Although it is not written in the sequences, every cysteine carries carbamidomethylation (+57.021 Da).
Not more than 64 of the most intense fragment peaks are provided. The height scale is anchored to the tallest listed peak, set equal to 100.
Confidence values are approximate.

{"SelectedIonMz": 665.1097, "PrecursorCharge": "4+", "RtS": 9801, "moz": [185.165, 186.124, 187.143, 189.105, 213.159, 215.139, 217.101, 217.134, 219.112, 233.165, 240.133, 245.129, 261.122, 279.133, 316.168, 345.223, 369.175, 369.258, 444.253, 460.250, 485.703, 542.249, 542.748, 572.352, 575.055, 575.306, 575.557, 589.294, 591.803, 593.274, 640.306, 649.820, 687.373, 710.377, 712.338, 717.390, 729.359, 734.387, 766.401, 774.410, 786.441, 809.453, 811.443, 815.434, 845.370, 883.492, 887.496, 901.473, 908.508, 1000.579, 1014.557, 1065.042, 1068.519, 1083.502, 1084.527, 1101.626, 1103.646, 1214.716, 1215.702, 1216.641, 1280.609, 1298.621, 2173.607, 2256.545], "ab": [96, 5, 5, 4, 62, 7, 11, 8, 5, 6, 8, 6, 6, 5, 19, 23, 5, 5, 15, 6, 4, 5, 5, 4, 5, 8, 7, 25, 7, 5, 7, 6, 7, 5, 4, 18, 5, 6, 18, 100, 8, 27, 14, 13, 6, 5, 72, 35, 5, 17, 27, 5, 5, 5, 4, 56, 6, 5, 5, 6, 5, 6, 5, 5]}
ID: VIFPAAEDKDQDLITIIGKEDAVR via the M+1 peak 0.90
Modifications: none
Matched intensity: 69%
Backbone bonds with an ion: 12 of 23
Protein match: Vigilin (HDLBP, Q00341)
Location: 761-784
Species: Homo sapiens
Measured neutral mass: 2656.410 Da (M+1 peak)
Peak assignments:
345.22,y3
460.25,y4
589.29,y5
717.39,y6
774.41,y7
887.50,y8
444.25,y8^2
1000.58,y9
1101.63,y10
1214.72,y11
1065.04,y19^2
710.38,y19^3
766.40,y21^3
575.06,y21^4
815.43,y22^3
213.16,b2
1068.52,b10-H2O
185.17,a2
186.12,int GK
187.14,int IT-CO
215.14,int IT
217.13,int FP-CO
240.13,int PAA
245.13,int FP
316.17,int FPA
369.18,int PAAE
575.31,y21^4 iso1
575.56,y21^4 iso2

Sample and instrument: The sample is from Homo sapiens. Sample details: material: colon mucosa biopsy; clinical group: rheumatoid arthritis, gastrointestinal healthy; method: label-free LC-MS/MS, Q Exactive Plus, positive DDA. Digested with trypsin. How were the ions fragmented? By HCD.